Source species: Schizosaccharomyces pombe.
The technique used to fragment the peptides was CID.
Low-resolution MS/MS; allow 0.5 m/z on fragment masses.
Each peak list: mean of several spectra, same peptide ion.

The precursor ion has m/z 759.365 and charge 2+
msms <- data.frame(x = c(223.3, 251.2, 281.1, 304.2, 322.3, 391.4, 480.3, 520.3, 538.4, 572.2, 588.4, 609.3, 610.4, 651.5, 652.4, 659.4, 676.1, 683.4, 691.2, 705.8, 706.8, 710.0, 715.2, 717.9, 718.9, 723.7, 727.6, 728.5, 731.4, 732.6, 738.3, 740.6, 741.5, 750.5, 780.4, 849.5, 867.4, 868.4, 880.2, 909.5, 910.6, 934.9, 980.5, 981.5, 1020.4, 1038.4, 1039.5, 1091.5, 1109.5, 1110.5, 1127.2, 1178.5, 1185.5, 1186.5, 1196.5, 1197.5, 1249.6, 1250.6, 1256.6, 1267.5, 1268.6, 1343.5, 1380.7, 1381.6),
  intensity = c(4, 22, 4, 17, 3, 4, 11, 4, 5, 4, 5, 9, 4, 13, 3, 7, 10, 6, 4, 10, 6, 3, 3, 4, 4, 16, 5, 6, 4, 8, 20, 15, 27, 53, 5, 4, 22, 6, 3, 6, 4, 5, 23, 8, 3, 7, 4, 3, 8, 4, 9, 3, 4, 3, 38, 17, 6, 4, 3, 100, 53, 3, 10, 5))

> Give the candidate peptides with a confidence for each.
HLASEIEEEFASR - 0.99

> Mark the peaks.
480.3: y4
609.3: y5
738.3: y6
867.4: y7
980.5: y8
1109.5: y9
1196.5: y10
1267.5: y11
1380.7: y12
251.2: b2
322.3: b3
538.4: b5
651.5: b6
780.4: b7
909.5: b8
1038.4: b9
1185.5: b10
1256.6: b11
1343.5: b12
849.5: y7-H2O
1091.5: y9-H2O
1178.5: y10-H2O
1249.6: y11-H2O
304.2: b3-H2O
520.3: b5-H2O
1020.4: b9-H2O
223.3: a2
750.5: precursor-H2O^2
610.4: y5+i
652.4: b6+i
868.4: y7+i
910.6: b8+i
981.5: y8+i
1039.5: b9+i
1110.5: y9+i
1186.5: b10+i
1197.5: y10+i
1268.6: y11+i
1381.6: y12+i

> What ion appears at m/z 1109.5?
m/z 1109.5 corresponds to y9, i.e. the last 9 residues (EIEEEFASR), charge 1+.

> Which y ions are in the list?
y4, y5, y6, y7, y8, y9, y10, y11 and y12.

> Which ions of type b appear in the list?
b2, b3, b5, b6, b7, b8, b9, b10, b11 and b12.

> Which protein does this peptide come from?
26S proteasome regulatory subunit rpn1 (rpn1, P87048), residues 164 to 176.